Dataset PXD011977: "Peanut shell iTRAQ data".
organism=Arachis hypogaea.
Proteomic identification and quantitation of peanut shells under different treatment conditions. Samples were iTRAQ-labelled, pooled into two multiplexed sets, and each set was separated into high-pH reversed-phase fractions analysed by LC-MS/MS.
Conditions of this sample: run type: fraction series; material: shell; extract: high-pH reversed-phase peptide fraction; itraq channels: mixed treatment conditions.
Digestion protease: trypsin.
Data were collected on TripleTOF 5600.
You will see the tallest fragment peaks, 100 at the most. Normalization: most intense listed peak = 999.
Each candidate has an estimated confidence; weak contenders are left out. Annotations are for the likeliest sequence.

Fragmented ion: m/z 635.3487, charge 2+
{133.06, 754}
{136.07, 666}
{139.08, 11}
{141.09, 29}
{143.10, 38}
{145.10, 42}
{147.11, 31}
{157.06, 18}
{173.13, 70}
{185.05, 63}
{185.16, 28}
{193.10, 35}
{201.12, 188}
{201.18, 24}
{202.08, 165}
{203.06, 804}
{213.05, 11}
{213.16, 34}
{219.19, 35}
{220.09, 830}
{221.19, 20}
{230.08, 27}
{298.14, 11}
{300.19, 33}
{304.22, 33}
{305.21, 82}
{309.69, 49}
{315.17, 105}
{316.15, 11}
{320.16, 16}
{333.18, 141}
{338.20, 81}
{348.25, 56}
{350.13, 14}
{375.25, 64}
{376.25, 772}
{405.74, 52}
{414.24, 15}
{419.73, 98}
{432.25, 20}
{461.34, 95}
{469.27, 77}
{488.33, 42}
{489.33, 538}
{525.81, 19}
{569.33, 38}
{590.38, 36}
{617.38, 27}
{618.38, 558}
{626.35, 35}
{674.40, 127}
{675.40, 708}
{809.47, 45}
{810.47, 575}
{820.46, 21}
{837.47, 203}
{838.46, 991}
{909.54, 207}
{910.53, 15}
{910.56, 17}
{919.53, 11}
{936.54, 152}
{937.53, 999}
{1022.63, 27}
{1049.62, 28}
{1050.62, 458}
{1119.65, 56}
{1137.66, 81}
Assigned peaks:
ion	m/z
Y immonium	136.07
int. VL-28	185.16
int. LS	201.12
y2-18	202.08
y2-17	203.06
int. VL	213.16
y2	220.09
int. VLS	300.19
y3-18	315.17
y3-17	316.15
int. GYV	320.16
y3	333.18
a1	348.25
int. EGY	350.13
b1	376.25
y4-18	414.24
y4	432.25
a2	461.34
b2	489.33
a3	590.38
b3	618.38
parent-18^2	626.35
b4	675.40
a5	810.47
b5-18	820.46
b5	838.46
a6	909.54
b6-18	919.53
b6	937.53
a7	1022.63
b7	1050.62
b8-18	1119.65
b8	1137.66
Possible peptides:
  (itraq8)-AIEGYVLSN, secure
Calculated mass: 1268.6919 Da; Explained intensity: 79%; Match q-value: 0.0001; Observed mass: 1268.683 Da; Stretches of unproven order: none